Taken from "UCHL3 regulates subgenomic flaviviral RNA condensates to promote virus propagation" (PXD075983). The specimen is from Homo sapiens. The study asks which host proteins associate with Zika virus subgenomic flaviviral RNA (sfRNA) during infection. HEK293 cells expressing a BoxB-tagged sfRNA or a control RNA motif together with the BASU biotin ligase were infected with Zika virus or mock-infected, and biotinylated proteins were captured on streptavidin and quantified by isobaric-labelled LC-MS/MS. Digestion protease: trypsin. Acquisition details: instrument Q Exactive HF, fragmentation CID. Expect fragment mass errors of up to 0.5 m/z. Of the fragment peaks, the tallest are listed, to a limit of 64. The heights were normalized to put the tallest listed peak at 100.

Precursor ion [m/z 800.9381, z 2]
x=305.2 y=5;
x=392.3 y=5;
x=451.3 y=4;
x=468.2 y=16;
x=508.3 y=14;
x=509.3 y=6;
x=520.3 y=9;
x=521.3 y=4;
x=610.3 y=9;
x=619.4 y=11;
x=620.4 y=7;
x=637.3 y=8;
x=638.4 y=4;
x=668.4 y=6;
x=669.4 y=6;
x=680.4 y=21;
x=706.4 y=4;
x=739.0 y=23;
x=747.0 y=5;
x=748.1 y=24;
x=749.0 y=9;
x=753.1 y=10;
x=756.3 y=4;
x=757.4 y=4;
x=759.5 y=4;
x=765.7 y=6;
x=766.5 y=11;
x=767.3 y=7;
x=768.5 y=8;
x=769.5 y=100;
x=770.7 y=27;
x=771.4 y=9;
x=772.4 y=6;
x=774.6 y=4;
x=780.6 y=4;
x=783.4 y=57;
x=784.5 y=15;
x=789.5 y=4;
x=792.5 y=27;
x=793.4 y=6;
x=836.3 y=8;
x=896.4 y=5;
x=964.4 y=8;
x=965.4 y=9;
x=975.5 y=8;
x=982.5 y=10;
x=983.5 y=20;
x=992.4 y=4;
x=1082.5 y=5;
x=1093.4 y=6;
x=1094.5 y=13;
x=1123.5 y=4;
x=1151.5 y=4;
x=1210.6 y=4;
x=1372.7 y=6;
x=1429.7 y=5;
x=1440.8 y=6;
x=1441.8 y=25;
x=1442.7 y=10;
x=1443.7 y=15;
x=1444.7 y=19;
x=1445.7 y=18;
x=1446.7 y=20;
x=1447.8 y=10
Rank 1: [TMTpro]-SQVSEEEGK[TMTpro] - 99%
Modified residues: a TMTpro tag on the N-terminus and a TMTpro tag on K9 | Monoisotopic mass: 1599.8601 Da | Error: +1.0 ppm | Share of listed intensity explained: 15% | Cleavages seen: 8 of 8 | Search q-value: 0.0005 | From protein: Protein 4.1 (EPB41, P11171) | Protein positions: 92-100 | Measured neutral mass: 1599.862 Da | Residues whose order the peaks leave open: none
Peak labels:
392.3 → b(1)
451.3 → y(1)
508.3 → y(2)
509.3 → y(2) iso1
520.3 → b(2)
521.3 → b(2) iso1
619.4 → b(3)
637.3 → y(3)
706.4 → b(4)
766.5 → y(4)
767.3 → y(4) iso1
964.4 → b(6)
965.4 → y(6)-NH3
982.5 → y(6)
1093.4 → b(7)